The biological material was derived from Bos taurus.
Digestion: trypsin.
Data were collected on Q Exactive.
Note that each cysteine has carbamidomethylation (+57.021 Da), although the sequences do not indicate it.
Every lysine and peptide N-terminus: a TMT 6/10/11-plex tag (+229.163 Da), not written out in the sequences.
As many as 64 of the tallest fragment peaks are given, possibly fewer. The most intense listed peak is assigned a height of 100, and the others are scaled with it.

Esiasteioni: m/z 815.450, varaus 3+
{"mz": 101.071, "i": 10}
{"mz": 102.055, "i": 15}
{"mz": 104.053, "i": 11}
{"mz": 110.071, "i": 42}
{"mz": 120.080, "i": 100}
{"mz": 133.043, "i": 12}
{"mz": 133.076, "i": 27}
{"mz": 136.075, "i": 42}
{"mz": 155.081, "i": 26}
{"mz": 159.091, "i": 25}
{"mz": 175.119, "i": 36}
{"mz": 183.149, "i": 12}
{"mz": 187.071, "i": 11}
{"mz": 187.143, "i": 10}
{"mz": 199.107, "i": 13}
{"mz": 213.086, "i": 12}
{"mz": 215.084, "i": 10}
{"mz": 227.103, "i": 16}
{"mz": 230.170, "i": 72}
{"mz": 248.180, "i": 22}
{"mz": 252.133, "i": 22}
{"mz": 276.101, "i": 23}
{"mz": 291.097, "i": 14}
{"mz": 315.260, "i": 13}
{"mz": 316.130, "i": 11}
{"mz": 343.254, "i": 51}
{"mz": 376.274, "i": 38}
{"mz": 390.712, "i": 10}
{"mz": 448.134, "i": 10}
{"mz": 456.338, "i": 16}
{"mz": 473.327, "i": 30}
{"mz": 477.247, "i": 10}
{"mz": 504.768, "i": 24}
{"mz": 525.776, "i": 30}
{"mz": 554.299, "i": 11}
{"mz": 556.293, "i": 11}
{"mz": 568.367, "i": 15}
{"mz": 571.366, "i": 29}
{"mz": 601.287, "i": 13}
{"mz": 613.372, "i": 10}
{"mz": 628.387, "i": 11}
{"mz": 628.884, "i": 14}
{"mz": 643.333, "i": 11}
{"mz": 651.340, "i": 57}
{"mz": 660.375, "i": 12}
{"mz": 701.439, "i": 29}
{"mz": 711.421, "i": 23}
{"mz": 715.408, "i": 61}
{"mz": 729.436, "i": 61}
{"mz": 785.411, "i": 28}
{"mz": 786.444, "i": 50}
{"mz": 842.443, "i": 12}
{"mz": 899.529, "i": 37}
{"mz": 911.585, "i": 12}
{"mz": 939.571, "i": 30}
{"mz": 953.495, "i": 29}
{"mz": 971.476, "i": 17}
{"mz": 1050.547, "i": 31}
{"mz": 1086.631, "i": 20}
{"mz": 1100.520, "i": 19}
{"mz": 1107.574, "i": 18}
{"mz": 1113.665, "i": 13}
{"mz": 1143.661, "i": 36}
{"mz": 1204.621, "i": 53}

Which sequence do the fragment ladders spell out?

For the precursor at m/z 815.450 in charge state 3+, the neutral mass is 2443.328 Da.

For the y series, read from the C-terminus and start from water plus a proton (19.018):
y1 175.119: +156.101 = R
y? 556.293: +381.174 = an unread stretch
y? 643.333: +87.040 = S
y? 785.411: +142.078 = perhaps A + A
y? 953.495: +168.084 = perhaps A + P (order unknown)
y? 1050.547: +97.052 = P
y? 1107.574: +57.027 = G
y? 1204.621: +97.047 = P
MH+ - last y ion: 1239.71 = an unread stretch

From a start of one proton (1.007), the b ions read from the N-terminal end:
b1 343.254: +342.247 = L/I with the terminal +229.16
b2 456.338: +113.084 = L/I
b3 571.366: +115.028 = perhaps D
b4 628.387: +57.021 = G
b5 729.436: +101.049 = T
b7 939.571: +210.135 = perhaps L/I + P (order unknown)
b8 1086.631: +147.060 = F
b9 1143.661: +57.030 = G

Given the precursor mass, the b ion at 1143.661 and the y ion at 1204.621 break bonds that are 97.06 apart: P

The steps fix LL[115.028]GT[210.135]FGPPGP[168.084][142.078]S[381.174]R, where a mass stands for residues that they leave open. Each L may be isoleucine.

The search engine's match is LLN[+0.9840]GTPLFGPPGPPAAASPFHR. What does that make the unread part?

- N[+0.9840]: calculated 115.027, observed 115.028
- PL: calculated 210.137, observed 210.135
- PA: calculated 168.090, observed 168.084
- AA: calculated 142.074, observed 142.078
- PFH: calculated 381.180, observed 381.174
Total: 2443.322 Da calculated, 2443.328 Da from the precursor.

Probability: 99%
Annotation:
ion	m/z
immonium F	120.080
whole tag	230.170
b5	729.436
y13^2+	651.340
y12	1204.621
b1	343.254
immonium H	110.071
y1	175.119
b9	1143.661
y10	1050.547
y10^2+	525.776
b7	939.571
a5	701.439
b3	571.366
y9	953.495
y7	785.411
internal GP	155.081
b5-H2O	711.421
internal GPP	252.133
b8	1086.631
y11	1107.574
b2	456.338
a1	315.260
internal TP	199.107
y4	556.293
y5	643.333
b4	628.387
y9^2+	477.247